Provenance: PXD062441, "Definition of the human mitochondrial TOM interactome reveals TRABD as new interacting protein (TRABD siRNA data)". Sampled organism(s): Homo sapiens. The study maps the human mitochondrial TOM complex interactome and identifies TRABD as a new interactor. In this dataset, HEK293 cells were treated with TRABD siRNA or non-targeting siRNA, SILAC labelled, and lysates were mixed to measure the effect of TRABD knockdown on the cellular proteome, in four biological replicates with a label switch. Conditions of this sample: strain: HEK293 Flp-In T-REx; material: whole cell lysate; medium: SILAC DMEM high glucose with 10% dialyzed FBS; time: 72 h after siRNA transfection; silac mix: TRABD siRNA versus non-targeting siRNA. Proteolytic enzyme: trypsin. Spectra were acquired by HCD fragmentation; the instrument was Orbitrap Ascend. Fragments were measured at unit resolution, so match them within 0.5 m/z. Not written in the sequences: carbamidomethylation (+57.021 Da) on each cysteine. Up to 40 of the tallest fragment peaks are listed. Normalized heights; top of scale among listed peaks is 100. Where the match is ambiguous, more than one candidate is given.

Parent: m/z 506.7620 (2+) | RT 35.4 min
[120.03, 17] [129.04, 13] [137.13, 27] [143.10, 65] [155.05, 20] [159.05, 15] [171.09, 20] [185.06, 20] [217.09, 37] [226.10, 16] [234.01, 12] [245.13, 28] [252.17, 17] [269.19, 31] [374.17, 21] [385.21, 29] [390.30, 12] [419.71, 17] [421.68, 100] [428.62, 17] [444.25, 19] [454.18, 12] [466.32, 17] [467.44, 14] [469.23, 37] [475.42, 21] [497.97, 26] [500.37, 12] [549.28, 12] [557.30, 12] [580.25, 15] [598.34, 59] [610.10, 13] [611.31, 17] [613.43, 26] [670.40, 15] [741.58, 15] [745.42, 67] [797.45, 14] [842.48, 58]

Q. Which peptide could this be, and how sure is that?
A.
1. GLPFEAENK[+8.0142] (99%)

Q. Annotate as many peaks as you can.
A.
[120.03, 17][imm(F)] [129.04, 13][?] [137.13, 27][y1-H2O+] [143.10, 65][a2+] [155.05, 20][y1+] [159.05, 15][?] [171.09, 20][b2+] [185.06, 20][?] [217.09, 37][?] [226.10, 16][?] [234.01, 12][?] [245.13, 28][?] [252.17, 17][y2-NH3+] [269.19, 31][y2+] [374.17, 21][?] [385.21, 29][?] [390.30, 12][?] [419.71, 17][?] [421.68, 100][y7++] [428.62, 17][?] [444.25, 19][?] [454.18, 12][?] [466.32, 17][?] [467.44, 14][?] [469.23, 37][y4+] [475.42, 21][?] [497.97, 26][parent-H2O++] [500.37, 12][?] [549.28, 12][?] [557.30, 12][?] [580.25, 15][y5-H2O+] [598.34, 59][y5+] [610.10, 13][?] [611.31, 17][?] [613.43, 26][?] [670.40, 15][?] [741.58, 15][?] [745.42, 67][y6+] [797.45, 14][?] [842.48, 58][y7+]

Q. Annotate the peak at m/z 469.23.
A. The ion y4+ gives the peak at m/z 469.23; it corresponds to the last 4 residues (AENK), charge 1+.

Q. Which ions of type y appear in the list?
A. y1, y2, y4, y5, y6 and y7.

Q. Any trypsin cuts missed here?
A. No missed cleavages.